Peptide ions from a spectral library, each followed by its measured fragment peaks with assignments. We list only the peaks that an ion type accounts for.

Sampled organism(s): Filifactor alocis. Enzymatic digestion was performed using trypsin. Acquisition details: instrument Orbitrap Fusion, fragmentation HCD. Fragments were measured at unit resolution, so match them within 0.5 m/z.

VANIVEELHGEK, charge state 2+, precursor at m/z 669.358
171.03, 0.211 = b(2)
285.18, 0.751 = b(3)
333.17, 0.157 = y(3)
357.13, 0.087 = y(6)++
398.30, 0.214 = b(4)
470.14, 0.197 = y(4)
527.22, 0.109 = y(9)++
583.29, 0.155 = y(5)
584.17, 0.209 = y(10)++
619.94, 0.233 = y(11)++
712.37, 0.185 = y(6)
713.39, 0.090 = y(6) iso1
841.31, 0.668 = y(7)
842.37, 0.234 = y(7) iso1
940.34, 1.000 = y(8)
941.26, 0.466 = y(8) iso1
1053.49, 0.185 = y(9)
1167.49, 0.178 = y(10)
1168.50, 0.106 = y(10) iso1
Conf.: almost certain, 99%

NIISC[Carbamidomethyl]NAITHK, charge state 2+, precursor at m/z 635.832
147.07, 0.146 = y(1)
200.17, 1.000 = a(2)
228.11, 0.735 = b(2)
266.07, 0.158 = y(2)-H2O
284.13, 0.151 = y(2)
341.19, 0.174 = b(3)
385.15, 0.278 = y(3)
480.23, 0.096 = y(4)-H2O
522.14, 0.196 = y(9)++
843.37, 0.261 = y(7)
930.37, 0.569 = y(8)
931.35, 0.301 = y(8) iso1
1043.39, 0.735 = y(9)
1044.45, 0.248 = y(9) iso1
Conf.: almost certain, 99%